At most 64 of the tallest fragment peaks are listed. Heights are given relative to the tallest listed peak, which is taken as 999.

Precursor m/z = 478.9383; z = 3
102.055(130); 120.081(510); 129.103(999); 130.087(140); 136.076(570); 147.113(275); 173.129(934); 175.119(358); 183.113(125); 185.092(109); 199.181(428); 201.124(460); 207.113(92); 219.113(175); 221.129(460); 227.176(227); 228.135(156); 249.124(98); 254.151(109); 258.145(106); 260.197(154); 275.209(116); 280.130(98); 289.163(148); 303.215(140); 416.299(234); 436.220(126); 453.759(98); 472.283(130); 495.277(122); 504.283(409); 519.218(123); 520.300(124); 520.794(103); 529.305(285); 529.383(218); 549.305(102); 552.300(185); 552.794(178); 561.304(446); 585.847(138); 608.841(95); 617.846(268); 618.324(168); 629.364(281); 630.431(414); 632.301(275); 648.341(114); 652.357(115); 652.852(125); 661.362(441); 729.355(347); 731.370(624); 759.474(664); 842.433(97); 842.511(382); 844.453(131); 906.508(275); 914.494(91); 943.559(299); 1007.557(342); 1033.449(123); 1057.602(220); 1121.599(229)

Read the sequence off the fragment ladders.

The neutral mass of the precursor (m/z 478.9383, 3+) is 1433.793 Da.

y series | from C-terminus | start H2O + H+ (19.018):
y1 175.119: +156.101 = R
y2 303.215: +128.096 = K
y3 416.299: +113.084 = L/I
y4 529.383: +113.084 = L/I
y5 630.431: +101.048 = T
y6 759.474: +129.043 = E
y7 906.508: +147.034 = M(+15.99)
y8 1007.557: +101.049 = T
y9 1121.599: +114.042 = N
MH+ minus the last y ion: 313.20 = a gap, left open

b ladder as read from the N-terminus, with a proton (1.007) as the base:
b2 201.124: +200.117 = a gap, perhaps L/I + S, or T + V
b ion 529.305: +328.181 = a gap, left open

Between the cleavages of b 201.124 and y 1121.599, by the precursor mass: 113.08 = L/I

What the steps support is (200.117 Da)LNTM[Oxidation]ETLLKR; they leave the rest open. Each L may be isoleucine.

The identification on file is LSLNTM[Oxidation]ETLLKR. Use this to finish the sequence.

LS accounts for the 200.117 gap (calc. 200.116).
Its calculated mass is 1433.791 Da, and the precursor gives 1433.793.

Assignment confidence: almost certain, 99%
Annotated peaks: a2 = 173.129; y6 = 759.474; b2 = 201.124; y9^2 = 561.304; y11^2 = 661.362; internal LL-28 = 199.181; y5 = 630.431; y8^2 = 504.283; y7-64 = 842.511; y1 = 175.119; y8 = 1007.557; y8-64 = 943.559; b5 = 529.305; y11-64^2 = 629.364; y7 = 906.508; y10^2 = 617.846; y3 = 416.299; y9 = 1121.599; internal LL = 227.176; y9-64 = 1057.602; y4 = 529.383; y9-18^2 = 552.300; y9-17^2 = 552.794; internal LN = 228.135; y2 = 303.215; y10-64^2 = 585.847; Imm-E = 102.055; y8-64^2 = 472.283; b2-18 = 183.113; y11-17^2 = 652.852; y8-18^2 = 495.277; y11-18^2 = 652.357; y7^2 = 453.759; b8-64 = 842.433; y10-18^2 = 608.841